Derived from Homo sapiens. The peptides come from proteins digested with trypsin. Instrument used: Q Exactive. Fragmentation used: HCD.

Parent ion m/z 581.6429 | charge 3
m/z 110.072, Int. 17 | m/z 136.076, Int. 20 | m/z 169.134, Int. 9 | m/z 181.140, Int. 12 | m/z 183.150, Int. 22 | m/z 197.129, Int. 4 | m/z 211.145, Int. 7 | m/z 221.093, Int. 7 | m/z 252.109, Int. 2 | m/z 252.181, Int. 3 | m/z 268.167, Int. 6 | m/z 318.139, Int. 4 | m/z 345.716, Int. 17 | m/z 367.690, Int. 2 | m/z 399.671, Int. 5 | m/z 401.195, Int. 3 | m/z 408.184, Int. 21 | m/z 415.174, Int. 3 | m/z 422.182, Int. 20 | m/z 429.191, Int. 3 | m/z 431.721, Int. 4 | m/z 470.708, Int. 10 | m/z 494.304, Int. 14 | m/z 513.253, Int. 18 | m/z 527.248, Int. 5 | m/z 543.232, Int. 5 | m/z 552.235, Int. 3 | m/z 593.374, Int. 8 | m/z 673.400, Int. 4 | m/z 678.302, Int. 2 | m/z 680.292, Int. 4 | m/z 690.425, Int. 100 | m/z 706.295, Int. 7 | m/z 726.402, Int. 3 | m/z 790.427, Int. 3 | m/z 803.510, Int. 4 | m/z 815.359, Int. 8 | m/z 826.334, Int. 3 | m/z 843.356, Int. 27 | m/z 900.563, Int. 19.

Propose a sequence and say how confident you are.
1. YGAHNYHPLPVALER[Label:13C(6)] (confidence 99%)

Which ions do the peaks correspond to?
y6+ 690.425; b7+ 843.356; int PL-CO 183.150; b7++ 422.182; immonium Y 136.076; y8+ 900.563; y6++ 345.716; immonium H 110.072; y4+ 494.304; y1+ 181.140; b8++ 470.708; int PV-CO 169.134; a7+ 815.359; y5+ 593.374; b6+ 706.295; b2+ 221.093; int PL 211.145; int PVA 268.167; b5+ 543.232; b9++ 527.248; int PV 197.129; y7+ 803.510; y6-NH3+ 673.400; y14++ 790.427; int HNY 415.174; b7-NH3+ 826.334; b4+ 429.191; a4+ 401.195; int HNYH 552.235; y12++ 726.402; int HN 252.109; a6+ 678.302

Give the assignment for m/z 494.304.
It is y4+ at m/z 494.304: the last 4 residues (ALER), charge 1+.

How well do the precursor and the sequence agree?
The computed m/z is 581.6405; the error is therefore +4.2 ppm.